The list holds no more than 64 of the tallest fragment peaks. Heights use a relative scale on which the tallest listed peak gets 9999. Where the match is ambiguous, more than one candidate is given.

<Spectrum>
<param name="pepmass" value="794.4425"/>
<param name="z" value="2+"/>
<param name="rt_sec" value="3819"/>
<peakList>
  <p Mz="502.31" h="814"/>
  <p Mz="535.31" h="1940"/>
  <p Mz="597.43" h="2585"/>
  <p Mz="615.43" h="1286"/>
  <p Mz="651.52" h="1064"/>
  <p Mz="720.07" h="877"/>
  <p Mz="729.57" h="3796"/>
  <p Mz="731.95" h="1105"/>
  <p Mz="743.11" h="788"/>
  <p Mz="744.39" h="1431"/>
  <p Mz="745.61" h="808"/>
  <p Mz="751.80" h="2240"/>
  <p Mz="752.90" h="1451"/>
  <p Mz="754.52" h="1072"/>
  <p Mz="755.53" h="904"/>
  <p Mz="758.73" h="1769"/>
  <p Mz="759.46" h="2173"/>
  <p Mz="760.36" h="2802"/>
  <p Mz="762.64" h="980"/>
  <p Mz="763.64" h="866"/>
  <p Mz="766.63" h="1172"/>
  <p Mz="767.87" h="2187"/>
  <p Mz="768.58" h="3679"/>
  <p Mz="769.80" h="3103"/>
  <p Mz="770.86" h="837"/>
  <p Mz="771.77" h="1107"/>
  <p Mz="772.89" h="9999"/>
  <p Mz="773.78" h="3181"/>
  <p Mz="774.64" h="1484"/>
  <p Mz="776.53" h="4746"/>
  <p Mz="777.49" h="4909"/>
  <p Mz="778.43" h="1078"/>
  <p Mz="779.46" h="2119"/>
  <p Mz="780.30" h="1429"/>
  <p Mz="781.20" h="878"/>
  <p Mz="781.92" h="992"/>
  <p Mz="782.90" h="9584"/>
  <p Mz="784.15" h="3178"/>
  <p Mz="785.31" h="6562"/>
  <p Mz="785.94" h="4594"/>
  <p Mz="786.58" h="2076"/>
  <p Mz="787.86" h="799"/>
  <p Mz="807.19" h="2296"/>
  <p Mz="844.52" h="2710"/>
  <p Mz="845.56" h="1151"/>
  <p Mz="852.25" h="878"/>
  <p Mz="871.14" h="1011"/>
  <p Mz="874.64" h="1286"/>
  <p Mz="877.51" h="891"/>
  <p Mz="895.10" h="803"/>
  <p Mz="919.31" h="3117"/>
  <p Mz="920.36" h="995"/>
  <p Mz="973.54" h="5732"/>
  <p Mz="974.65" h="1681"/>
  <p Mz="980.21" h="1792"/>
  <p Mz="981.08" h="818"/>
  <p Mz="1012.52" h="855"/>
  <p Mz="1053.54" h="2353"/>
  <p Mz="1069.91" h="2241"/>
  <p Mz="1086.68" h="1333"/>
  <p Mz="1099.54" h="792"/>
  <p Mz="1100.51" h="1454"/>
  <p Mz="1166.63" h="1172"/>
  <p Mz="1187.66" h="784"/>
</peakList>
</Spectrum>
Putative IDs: {"[Carbamyl]-SVGNTIEPVILFQK": "80%"}
Measured neutral mass: 1586.870 Da
What each peak is: 502.31 b5, 535.31 y4, 597.43 b6-H2O, 615.43 b6, 651.52 y11²⁺, 729.57 y13²⁺ or y6-H2O, 744.39 b7, 785.31 precursor-H2O²⁺, 844.52 y7, 845.56 y7+i, 973.54 y8, 974.65 y8+i, 1053.54 b10, 1086.68 y9, 1166.63 b11, 1187.66 y10

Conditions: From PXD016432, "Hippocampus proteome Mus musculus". Species of origin: Mus musculus. Digestion protease: trypsin. The mass spectrometer used was Orbitrap Fusion ETD, with CID as the fragmentation method. The fragment scans are low resolution (about ±0.5 m/z).